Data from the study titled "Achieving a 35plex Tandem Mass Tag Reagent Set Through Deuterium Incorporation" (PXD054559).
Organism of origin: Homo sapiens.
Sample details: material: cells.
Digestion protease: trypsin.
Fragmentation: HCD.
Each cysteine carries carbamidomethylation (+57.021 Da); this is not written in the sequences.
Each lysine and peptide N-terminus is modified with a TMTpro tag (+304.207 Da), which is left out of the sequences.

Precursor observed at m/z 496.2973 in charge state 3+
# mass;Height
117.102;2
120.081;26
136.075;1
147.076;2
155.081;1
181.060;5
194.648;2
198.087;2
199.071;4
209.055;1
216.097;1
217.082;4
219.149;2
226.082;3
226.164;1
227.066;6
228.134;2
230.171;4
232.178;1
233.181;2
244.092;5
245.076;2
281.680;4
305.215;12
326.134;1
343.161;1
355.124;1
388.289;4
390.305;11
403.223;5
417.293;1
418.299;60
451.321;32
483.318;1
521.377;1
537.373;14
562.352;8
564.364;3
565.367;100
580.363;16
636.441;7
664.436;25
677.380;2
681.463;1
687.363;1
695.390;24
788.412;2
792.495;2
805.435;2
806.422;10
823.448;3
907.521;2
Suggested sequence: LFVQDEK (confidence 99%)
Modified residues: only the fixed ones
Precursor mass error: +0.8 ppm
Intensity explained: 88%
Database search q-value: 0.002
Protein: Dipeptidyl peptidase 3 (DPP3, Q9NY33)
Position in protein: 460-466
Precursor neutral mass: 1485.870 Da
Order taken from the database: none
What each peak is: imm(F) at 120.081, QD-CO internal at 216.097, DE-CO internal at 217.082, y1²⁺ at 226.164, DE-H2O internal at 227.066, VQ internal at 228.134, QD internal at 244.092, DE internal at 245.076, y2-H2O²⁺ at 281.680, whole tag at 305.215, VQD internal at 343.161, a1 at 390.305, y4-H2O²⁺ at 403.223, b1 at 418.299, y1 at 451.321, a2 at 537.373, y2-H2O at 562.352, b2 at 565.367, y2 at 580.363, a3 at 636.441, b3 at 664.436, y3-H2O at 677.380, y3 at 695.390, b4 at 792.495, y4-H2O at 805.435, y4-NH3 at 806.422, y4 at 823.448, b5 at 907.521